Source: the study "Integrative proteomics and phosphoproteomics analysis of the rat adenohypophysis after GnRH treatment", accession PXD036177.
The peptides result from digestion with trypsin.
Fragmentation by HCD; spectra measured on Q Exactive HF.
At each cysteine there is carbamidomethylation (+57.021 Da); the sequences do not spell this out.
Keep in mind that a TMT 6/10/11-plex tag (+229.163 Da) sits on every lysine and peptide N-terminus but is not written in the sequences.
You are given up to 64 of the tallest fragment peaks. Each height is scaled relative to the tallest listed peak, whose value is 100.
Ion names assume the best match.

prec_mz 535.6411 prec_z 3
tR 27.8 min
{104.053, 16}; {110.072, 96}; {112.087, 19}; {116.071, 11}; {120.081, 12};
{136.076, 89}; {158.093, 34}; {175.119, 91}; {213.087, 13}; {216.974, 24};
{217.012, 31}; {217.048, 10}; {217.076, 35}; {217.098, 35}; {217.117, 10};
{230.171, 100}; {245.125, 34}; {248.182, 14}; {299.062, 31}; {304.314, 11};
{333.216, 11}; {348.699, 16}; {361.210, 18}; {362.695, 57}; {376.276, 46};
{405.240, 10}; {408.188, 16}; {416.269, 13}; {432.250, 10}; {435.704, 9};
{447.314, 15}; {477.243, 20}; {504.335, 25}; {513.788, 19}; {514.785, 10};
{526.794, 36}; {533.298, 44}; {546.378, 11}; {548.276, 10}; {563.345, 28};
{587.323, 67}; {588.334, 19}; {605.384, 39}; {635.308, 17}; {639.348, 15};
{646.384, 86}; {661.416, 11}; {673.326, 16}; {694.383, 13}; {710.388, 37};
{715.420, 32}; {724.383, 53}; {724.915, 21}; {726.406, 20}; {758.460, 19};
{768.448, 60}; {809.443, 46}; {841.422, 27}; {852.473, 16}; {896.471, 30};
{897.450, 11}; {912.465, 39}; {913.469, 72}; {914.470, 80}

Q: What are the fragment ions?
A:
376.276  y1
504.335  y2
605.384  y3
768.448  y4
587.323  b3
724.383  b4
362.695  b4++
110.072  imm H
136.076  imm Y
230.171  cleaved tag

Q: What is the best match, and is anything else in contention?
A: {"EIDHIYTQK": "99%"}
Further peaks fit a co-eluting peptide: MATLYSR/2 at m/z 535.80, with y1 175.119, b2 432.250, b3 533.298, y5 639.348, b4 646.384, y6 710.388, b5 809.443, b6 896.471